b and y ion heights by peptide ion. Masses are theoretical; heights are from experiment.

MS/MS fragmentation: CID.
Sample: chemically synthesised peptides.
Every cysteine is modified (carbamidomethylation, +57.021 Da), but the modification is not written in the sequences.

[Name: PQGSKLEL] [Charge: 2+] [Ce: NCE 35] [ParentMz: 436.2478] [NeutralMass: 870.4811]
M/Z | abundance | Annotation
---: | ---: | ---:
132.102 | 40 | y1+
226.119 | 364 | b2+
261.145 | 27 | y2+
283.140 | 40 | b3+
306.179 | 27 | b6++
370.172 | 391 | b4+
374.229 | 40 | y3+
387.721 | 81 | y7++
498.267 | 95 | b5+
502.324 | 27 | y4+
589.356 | 40 | y5+
611.351 | 108 | b6+
646.377 | 999 | y6+
740.394 | 135 | b7+
774.436 | 95 | y7+

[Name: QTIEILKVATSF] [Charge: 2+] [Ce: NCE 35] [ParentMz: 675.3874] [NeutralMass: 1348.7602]
M/Z | abundance | Annotation
---: | ---: | ---:
253.118 | 174 | y2+
326.687 | 190 | y6++
354.166 | 143 | y3+
383.229 | 32 | y7++
425.203 | 79 | y4+
439.771 | 682 | y8++
463.289 | 16 | b8++
472.240 | 63 | b4+
504.292 | 16 | y9++
524.271 | 111 | y5+
549.332 | 79 | b10++
560.834 | 16 | y10++
585.324 | 507 | b5+
592.848 | 587 | b11++
611.358 | 63 | y11++
652.366 | 428 | y6+
698.408 | 190 | b6+
765.451 | 999 | y7+
826.503 | 79 | b7+
878.535 | 143 | y8+
925.572 | 174 | b8+
996.609 | 444 | b9+
1097.656 | 206 | b10+
1184.688 | 48 | b11+

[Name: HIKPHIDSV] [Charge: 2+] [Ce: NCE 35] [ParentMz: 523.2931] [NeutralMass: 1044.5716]
M/Z | abundance | Annotation
---: | ---: | ---:
205.118 | 40 | y2+
251.150 | 440 | b2+
307.182 | 30 | b5++
320.145 | 20 | y3+
363.724 | 340 | b6++
379.245 | 50 | b3+
421.238 | 999 | b7++
433.229 | 30 | y4+
454.764 | 40 | y8++
464.754 | 480 | b8++
476.298 | 60 | b4+
570.288 | 50 | y5+
613.357 | 150 | b5+
667.341 | 220 | y6+
726.441 | 90 | b6+
795.436 | 629 | y7+
841.468 | 20 | b7+
908.520 | 170 | y8+

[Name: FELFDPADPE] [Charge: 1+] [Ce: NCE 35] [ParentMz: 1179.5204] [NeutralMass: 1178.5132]
M/Z | abundance | Annotation
---: | ---: | ---:
390.202 | 20 | b3+
528.230 | 130 | y5+
537.271 | 20 | b4+
643.257 | 50 | y6+
652.298 | 160 | b5+
790.325 | 20 | y7+
820.388 | 100 | b7+
903.409 | 20 | y8+
935.415 | 999 | b8+
1032.452 | 30 | y9+

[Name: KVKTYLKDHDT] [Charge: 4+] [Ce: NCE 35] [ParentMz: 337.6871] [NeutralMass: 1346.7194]
M/Z | abundance | Annotation
---: | ---: | ---:
120.066 | 60 | y1+
228.171 | 10 | b2+
287.857 | 20 | b7+++
308.140 | 20 | y5++
326.199 | 30 | b8+++
331.494 | 70 | y8+++
356.266 | 20 | b3+
364.682 | 30 | y6++
372.151 | 20 | y3+
374.193 | 10 | y9+++
407.215 | 110 | y10+++
410.228 | 999 | b10+++
446.214 | 80 | y7++
496.738 | 20 | y8++

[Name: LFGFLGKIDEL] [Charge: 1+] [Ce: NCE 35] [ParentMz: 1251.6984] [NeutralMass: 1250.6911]
M/Z | abundance | Annotation
---: | ---: | ---:
465.250 | 70 | b4+
578.334 | 120 | b5+
617.350 | 130 | y5+
635.355 | 80 | b6+
674.372 | 410 | y6+
763.450 | 370 | b7+
787.456 | 140 | y7+
876.534 | 949 | b8+
934.524 | 90 | y8+
991.546 | 999 | y9+
1120.604 | 869 | b10+
1138.614 | 100 | y10+

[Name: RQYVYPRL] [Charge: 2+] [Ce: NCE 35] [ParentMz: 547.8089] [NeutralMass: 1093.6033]
M/Z | abundance | Annotation
---: | ---: | ---:
285.167 | 20 | b2+
288.203 | 20 | y2+
385.256 | 60 | y3+
448.230 | 150 | b3+
469.758 | 30 | y7++
482.262 | 999 | b7++
647.388 | 50 | y5+
710.362 | 500 | b5+
807.415 | 30 | b6+
810.451 | 120 | y6+
938.509 | 230 | y7+

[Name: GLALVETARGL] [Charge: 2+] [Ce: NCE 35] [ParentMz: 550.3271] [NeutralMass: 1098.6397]
M/Z | abundance | Annotation
---: | ---: | ---:
171.113 | 44 | b2+
189.123 | 89 | y2+
242.150 | 155 | b3+
345.224 | 178 | y3+
355.234 | 155 | b4+
373.214 | 89 | y7++
416.262 | 200 | y4+
429.756 | 67 | y8++
454.302 | 466 | b5+
456.269 | 377 | b9++
465.274 | 244 | y9++
484.780 | 444 | b10++
517.309 | 777 | y5+
521.816 | 488 | y10++
583.345 | 200 | b6+
646.352 | 999 | y6+
684.393 | 311 | b7+
745.420 | 511 | y7+
755.430 | 311 | b8+
858.504 | 133 | y8+
911.531 | 444 | b9+
929.541 | 67 | y9+
968.552 | 89 | b10+